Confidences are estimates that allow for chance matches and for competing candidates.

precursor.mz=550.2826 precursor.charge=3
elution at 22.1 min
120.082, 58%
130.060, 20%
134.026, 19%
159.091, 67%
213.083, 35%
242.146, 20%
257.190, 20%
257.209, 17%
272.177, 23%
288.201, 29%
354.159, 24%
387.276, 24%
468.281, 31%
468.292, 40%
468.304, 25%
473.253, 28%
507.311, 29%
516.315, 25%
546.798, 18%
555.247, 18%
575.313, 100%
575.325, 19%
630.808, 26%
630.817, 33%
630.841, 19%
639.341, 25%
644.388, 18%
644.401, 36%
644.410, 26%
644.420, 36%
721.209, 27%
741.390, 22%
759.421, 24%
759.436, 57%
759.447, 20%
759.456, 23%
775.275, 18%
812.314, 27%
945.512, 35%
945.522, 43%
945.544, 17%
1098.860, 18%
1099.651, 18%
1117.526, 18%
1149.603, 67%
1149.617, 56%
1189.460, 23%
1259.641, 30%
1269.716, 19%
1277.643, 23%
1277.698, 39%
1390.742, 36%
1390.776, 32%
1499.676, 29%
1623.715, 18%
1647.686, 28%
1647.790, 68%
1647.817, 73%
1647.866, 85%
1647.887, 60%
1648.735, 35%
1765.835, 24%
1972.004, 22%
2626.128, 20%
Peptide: EELQGFWDKEVLR
Match probability: 99%
PTMs: none
Monoisotopic mass: 1647.8257 Da
Precursor mass error: +0.2 ppm
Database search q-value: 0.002
Protein match: ATP-binding cassette sub-family C member 4 (ABCC4, O15439)
Protein positions: 58-70
Taxon: Homo sapiens
Observed mass: 1647.826 Da
Peak labels: 575.31 is y9²⁺, 159.09 is Imm-W, 1149.60 is y9, 120.08 is Imm-F, 759.44 is y6, 1390.74 is y11, 945.51 is y7, 630.82 is y10-NH3²⁺, 1259.64 is y10-H2O, 288.20 is y2, 473.25 is y7²⁺, 644.41 is y5, 516.32 is y4, 639.34 is y10²⁺, 354.16 is b3-H2O, 387.28 is y3, 1277.64 is y10, 546.80 is y8²⁺

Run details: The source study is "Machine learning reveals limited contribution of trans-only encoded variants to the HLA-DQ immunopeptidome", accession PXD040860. The specimen is from Homo sapiens. The sample: run type: fraction series; strain: IHW09004; material: HLA-homozygous B lymphoblastoid cells; medium: RPMI with 15% fetal bovine serum and sodium pyruvate; extract: HLA-DQ-bound peptides (SPVL3 antibody affinity eluate); fraction: RP-HPLC fraction 23. Take into account that no protease digestion was applied to these peptides. Measured on TripleTOF 5600.